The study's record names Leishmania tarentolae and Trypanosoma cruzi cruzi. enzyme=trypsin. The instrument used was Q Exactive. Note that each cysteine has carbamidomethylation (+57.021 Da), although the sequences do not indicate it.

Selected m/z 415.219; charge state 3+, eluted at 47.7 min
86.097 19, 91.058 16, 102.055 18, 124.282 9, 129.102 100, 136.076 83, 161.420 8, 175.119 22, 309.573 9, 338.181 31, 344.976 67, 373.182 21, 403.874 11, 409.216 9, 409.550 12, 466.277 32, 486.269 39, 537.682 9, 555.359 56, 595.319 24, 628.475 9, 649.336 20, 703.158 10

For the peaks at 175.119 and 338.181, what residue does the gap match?
The separation is 163.062, consistent with tyrosine (Y) at residue mass 163.063.

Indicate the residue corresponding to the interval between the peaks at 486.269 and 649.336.
The two peaks differ by 163.067; this matches tyrosine (Y), residue mass 163.063.

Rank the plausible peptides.
  SRELYEKYR (confident)

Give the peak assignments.
136.076 (Y immonium), 486.269 (b4), 466.277 (y3), 338.181 (y2), 595.319 (y4), 175.119 (y1), 373.182 (b3), 649.336 (b5), 86.097 (L/I immonium), 102.055 (E immonium), 409.550 (parent-H2O^3+ iso1), 409.216 (parent-H2O^3+)

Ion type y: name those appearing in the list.
y1, y2, y3 and y4.